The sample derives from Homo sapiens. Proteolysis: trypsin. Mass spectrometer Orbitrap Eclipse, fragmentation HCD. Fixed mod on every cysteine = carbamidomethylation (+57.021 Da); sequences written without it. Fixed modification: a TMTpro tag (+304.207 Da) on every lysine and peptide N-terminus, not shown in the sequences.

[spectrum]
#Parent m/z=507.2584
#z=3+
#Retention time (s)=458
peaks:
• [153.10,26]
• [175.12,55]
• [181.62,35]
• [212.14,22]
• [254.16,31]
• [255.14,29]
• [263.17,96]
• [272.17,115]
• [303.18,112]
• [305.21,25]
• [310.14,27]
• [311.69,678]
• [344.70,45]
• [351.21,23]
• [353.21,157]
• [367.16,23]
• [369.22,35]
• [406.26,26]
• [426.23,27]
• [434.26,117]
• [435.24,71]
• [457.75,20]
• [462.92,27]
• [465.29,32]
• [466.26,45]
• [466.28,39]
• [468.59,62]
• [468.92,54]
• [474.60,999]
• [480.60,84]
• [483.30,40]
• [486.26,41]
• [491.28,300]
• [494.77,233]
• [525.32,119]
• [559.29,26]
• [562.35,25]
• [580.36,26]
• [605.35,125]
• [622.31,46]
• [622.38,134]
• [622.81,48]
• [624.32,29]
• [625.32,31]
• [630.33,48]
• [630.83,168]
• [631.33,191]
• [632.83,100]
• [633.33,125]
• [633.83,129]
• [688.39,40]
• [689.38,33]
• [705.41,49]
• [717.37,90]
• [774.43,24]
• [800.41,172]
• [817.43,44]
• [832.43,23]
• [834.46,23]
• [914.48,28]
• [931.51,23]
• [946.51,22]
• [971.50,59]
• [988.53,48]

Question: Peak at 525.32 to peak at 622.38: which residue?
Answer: Subtraction gives 97.06, which matches the residue mass of proline (P) (97.05).

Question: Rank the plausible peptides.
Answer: EGPET[Phospho]PPRPR
Certainty: confident

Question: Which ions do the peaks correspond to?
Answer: 474.60 -> precursor-H3PO4³⁺, 311.69 -> y_5²⁺, 491.28 -> b_2, 494.77 -> y_9-H3PO4²⁺, 800.41 -> b_5-H3PO4, 353.21 -> y_6-H3PO4²⁺, 622.38 -> y_5, 605.35 -> y_5-NH3, 525.32 -> y_4, 434.26 -> b_1, 272.17 -> y_2, 303.18 -> y_5-NH3²⁺, 263.17 -> y_4²⁺, 717.37 -> b_4, 175.12 -> y_1, 705.41 -> y_6-H3PO4, 988.53 -> y_9-H3PO4, 466.26 -> y_8-H3PO4²⁺, 689.38 -> a_4, 254.16 -> y_2-H2O, 255.14 -> y_2-NH3, 406.26 -> a_1, 305.21 -> cleaved tag, 351.21 -> int PPR, 931.51 -> y_8-H3PO4, 834.46 -> y_7-H3PO4

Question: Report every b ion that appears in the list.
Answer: b1, b2 and b4.